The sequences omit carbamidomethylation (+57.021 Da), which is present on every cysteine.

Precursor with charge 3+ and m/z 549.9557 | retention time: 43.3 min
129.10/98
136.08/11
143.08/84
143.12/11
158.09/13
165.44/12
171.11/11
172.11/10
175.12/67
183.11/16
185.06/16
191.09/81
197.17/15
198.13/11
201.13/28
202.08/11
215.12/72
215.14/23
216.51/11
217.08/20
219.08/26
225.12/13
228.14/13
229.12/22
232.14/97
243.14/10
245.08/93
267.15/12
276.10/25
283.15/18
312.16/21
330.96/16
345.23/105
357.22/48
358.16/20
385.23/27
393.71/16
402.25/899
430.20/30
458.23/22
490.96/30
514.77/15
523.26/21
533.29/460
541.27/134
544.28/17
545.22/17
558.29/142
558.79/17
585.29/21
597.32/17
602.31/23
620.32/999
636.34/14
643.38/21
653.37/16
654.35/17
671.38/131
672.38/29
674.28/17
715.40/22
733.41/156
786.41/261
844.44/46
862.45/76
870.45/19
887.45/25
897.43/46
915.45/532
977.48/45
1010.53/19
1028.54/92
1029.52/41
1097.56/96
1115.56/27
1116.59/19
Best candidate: KIDSNLDELSMGLGR, probability 99%
Modifications: none; Precursor error: +9.4 ppm; Explained intensity: 89%; Cleavages seen: 11 of 14; Taxon: Homo sapiens; Neutral mass: 1646.845 Da; Order not shown by the fragments: K1-D3, S4-N5
Marked peaks: 175.12 -> y1, 232.14 -> y2, 345.23 -> y3, 402.25 -> y4, 533.29 -> y5, 267.15 -> y5(2+), 620.32 -> y6, 733.41 -> y7, 862.45 -> y8, 977.48 -> y9, 357.22 -> b3, 558.29 -> b5, 671.38 -> b6, 786.41 -> b7, 393.71 -> b7(2+), 915.45 -> b8, 458.23 -> b8(2+), 1028.54 -> b9, 514.77 -> b9(2+), 1115.56 -> b10, 158.09 -> y1-NH3, 215.12 -> y2-NH3, 385.23 -> y4-NH3, 602.31 -> y6-H2O, 715.40 -> y7-H2O, 844.44 -> y8-H2O, 541.27 -> b5-NH3, 653.37 -> b6-H2O, 654.35 -> b6-NH3, 1010.53 -> b9-H2O, 1097.56 -> b10-H2O, 643.38 -> a6, 887.45 -> a8, 544.28 -> precursor-NH3(3+), 143.12 -> int(GL-CO), 171.11 -> int(GL), 183.11 -> int(LS-H2O), 191.09 -> int(SM-CO), 201.13 -> int(LS), 202.08 -> int(SN), 215.14 -> int(EL-CO), 217.08 -> int(DE-CO), 219.08 -> int(SM), 225.12 -> int(EL-H2O), 228.14 -> int(NL), 229.12 -> int(ID), 243.14 -> int(EL), 245.08 -> int(DE), 276.10 -> int(SMG), 358.16 -> int(LDE), 430.20 -> int(IDSN)

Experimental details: The sample derives from Homo sapiens. Note that fragmentation was by HCD.